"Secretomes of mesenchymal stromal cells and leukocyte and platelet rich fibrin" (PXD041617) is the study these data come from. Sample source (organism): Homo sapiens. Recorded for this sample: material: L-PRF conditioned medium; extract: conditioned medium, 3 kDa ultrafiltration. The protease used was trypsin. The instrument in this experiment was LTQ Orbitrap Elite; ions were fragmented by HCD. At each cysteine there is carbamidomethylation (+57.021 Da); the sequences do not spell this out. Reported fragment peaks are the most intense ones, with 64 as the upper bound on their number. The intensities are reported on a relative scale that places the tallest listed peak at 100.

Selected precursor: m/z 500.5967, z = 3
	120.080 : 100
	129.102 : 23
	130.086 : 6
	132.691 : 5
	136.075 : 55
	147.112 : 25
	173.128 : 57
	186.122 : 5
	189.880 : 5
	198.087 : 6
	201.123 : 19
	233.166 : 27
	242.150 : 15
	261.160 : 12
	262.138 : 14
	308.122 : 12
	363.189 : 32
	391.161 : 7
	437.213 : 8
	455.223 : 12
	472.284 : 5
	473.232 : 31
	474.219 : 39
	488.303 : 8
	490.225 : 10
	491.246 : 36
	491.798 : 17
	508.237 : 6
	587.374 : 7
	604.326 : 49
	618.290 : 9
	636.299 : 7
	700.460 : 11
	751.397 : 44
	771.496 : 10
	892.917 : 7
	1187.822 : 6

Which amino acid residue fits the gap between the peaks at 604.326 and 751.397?
The two peaks differ by 147.071; this matches phenylalanine (F), residue mass 147.068.

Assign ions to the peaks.
147.112 = y1 +K, 262.138 = y2 +D, 363.189 = y3 +T, 491.246 = y4 +Q, 604.326 = y5 +I, 751.397 = y6 +F, 201.123 = b2 +SL, 473.232 = b5 +QSG, 636.299 = b6 +Y, 129.102 = y1-H2O, 130.086 = y1-NH3, 474.219 = y4-NH3, 455.223 = b5-H2O, 618.290 = b6-H2O, 173.128 = a2, 233.166 = internal-LF-CO, 242.150 = internal-LQ, 261.160 = internal-LF, 308.122 = internal-SGY, 120.080 = imm. F, 136.075 = imm. Y

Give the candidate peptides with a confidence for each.
SLQSGYLFIQTDK
How sure: 99%

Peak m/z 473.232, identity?
The peak at m/z 473.232 comes from b5, that is, the first 5 residues (SLQSG), charge 1+.

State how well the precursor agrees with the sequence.
Against the calculated m/z of 500.5962, the error is +1.0 ppm.